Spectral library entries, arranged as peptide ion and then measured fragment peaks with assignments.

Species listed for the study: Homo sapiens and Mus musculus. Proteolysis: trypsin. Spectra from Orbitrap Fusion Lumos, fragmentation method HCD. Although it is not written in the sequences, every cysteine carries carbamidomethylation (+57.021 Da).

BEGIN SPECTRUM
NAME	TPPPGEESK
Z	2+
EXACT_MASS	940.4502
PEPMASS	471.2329
m/z (Th)	abundance	Annotation
877.792	2
842.524	2
840.407	3	y8
743.357	100	y7
725.345	5	y7-H2O
646.305	32	y6
628.292	3	y6-H2O
615.263	5
607.268	2	internal PPPGEE
597.249	2	internal PPGEES
583.044	1
549.250	4	y5
510.218	5	internal PPGEE
508.928	2
508.592	3
500.123	2
420.709	16	y8 2+
418.266	2
413.166	2	internal PGEE
372.182	15	y7 2+
324.177	2
323.655	2	y6 2+
318.683	1
296.160	4	b3
278.150	3	b3-H2O
275.125	2
274.114	2
269.077	3
261.156	3
252.133	2	internal PPG
246.899	2
241.081	2
234.145	6	y2
205.202	1
204.370	2
199.108	17	b2
195.659	1
195.113	2	internal PP
178.279	15
178.053	4
171.113	43	a2
171.105	3
156.077	8
155.082	2	internal PG
153.102	2
148.141	1
148.091	1
148.049	1
148.041	2
148.033	2
148.024	2
148.015	5
148.006	7
147.996	11
147.987	5
147.979	2
147.970	2
147.960	2
147.953	2
147.928	1
147.582	1
147.113	2	y1
END SPECTRUM
How sure: confident, 99%

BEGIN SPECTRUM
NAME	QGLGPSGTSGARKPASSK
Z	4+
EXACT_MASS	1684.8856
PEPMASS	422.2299
m/z (Th)	abundance	Annotation
755.415	4
697.399	6
694.368	10	y15 2+
685.362	7	y15-H2O 2+
668.384	5
665.857	6	y14 2+
626.362	5
622.323	13
617.331	100	y13 2+
613.318	5
608.326	53	y13-H2O 2+
601.273	4
599.321	17	b13 2+
590.809	5	b13-NH3 2+
579.289	8	b7-H2O
573.815	66	y12 2+
564.810	23	y12-H2O 2+
561.279	4
553.284	6
545.304	25	y11 2+
544.278	5
536.299	7	y11-H2O 2+
522.267	5	b6-H2O
517.943	7
509.768	5
504.257	5
494.781	82	y10 2+
489.267	10	y5
485.775	10	y10-H2O 2+
463.248	5	y15 3+
457.579	8
457.245	7
451.573	4
451.265	31	y9 2+
444.241	30	y14 3+
438.237	15
430.733	6
413.474	9
413.224	5
408.971	4
405.886	15
376.876	8
363.872	6	y11 3+
356.193	27	b4
339.166	9	b4-NH3
338.183	54	b4-H2O
333.433	4
330.190	7	y10 3+
321.177	8	y3
299.172	5	b3
282.145	16	b3-NH3
281.161	5	b3-H2O
261.638	5
254.150	13
252.632	5
247.640	5
238.635	9
234.145	9	y2
186.087	4	b2
169.061	5	b2-NH3
168.077	7	b2-H2O
155.082	7	internal GP
147.113	9	y1
143.118	5
END SPECTRUM
How sure: confident, 99%

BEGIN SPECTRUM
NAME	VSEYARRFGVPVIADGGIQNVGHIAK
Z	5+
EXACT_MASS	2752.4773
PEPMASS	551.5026
m/z (Th)	abundance	Annotation
1148.584	1	b10-NH3
1133.570	1
1093.613	1	y11
1062.532	3
991.496	1
979.569	1	y9
949.449	1
887.966	5	b17 2+
877.456	1
876.468	1
866.485	12	y8
849.459	7	y8-NH3
848.474	2
838.432	2
831.446	3	b15 2+ isotope
830.943	2	b15 2+
822.520	2
773.431	5	b14 2+
759.433	2
738.418	35	b13 2+ isotope
737.913	33	b13 2+
723.915	11
721.397	1	y7-NH3
696.884	4	y14 2+
688.379	1
681.371	100	b12 2+
667.373	36
640.342	17	y13 2+
631.836	7	b11 2+
631.338	4	y13-H2O 2+
624.384	5	y6
604.824	15	y12 2+
596.314	2	y12-NH3 2+
595.818	2	y12-H2O 2+
583.310	37	b10 2+
569.312	7
547.310	12	y11 2+
525.315	12	y5
519.232	1
518.800	3	y10 2+
490.288	3	y9 2+
468.294	3	y4
433.747	3	y8 2+
425.235	5	y8-NH3 2+
424.742	3
421.560	1	b11 3+
414.199	1
389.209	1	b10 3+
386.204	3
368.193	1
343.162	2	internal DGGI
331.235	3	y3
315.167	2
308.172	2	internal GHI
303.087	1
301.115	2	internal ADGG
283.104	2
230.078	3	internal DGG
218.150	5	y2
200.140	1	y2-H2O
187.072	2	internal AD
178.278	2
147.113	3	y1
141.066	1
END SPECTRUM
How sure: confident, 99%

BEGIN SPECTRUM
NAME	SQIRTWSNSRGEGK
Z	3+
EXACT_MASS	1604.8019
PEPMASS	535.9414
m/z (Th)	abundance	Annotation
938.490	6
859.446	6	b7
834.405	19	y8
759.894	7	y13 2+
751.876	8
751.387	7
747.374	20	y7
739.362	48
730.355	55	b13 2+
721.846	11	b13-NH3 2+
716.360	9
704.330	6
701.844	100	b12 2+
695.863	63	y12 2+
695.812	6
693.834	10
687.849	51
687.353	30	y12-NH3 2+
686.855	11	y12-H2O 2+
640.302	26
639.822	11	y11 2+ isotope
639.318	9	y11 2+
633.331	10	y6
631.813	10
631.308	7
586.329	8	b5
585.055	12
584.805	13
582.313	15
580.546	7
574.553	6
555.250	14
538.160	15
537.910	9
537.785	6
530.269	46	p-NH3 3+
529.938	27	p-H2O 3+
524.594	12
524.264	10
522.272	6
505.855	6
505.654	27
505.453	41
503.107	17
502.249	7
479.834	15
468.247	6
464.216	10
417.707	8	y8 2+
415.037	20
399.224	7
372.711	13
310.176	10
299.062	26
286.140	15
281.051	19
216.098	41	b2
204.134	55	y2
186.123	9	y2-H2O
181.060	12
178.281	28
178.272	8
159.091	9	immonium W
147.113	17	y1
END SPECTRUM
How sure: confident, 99%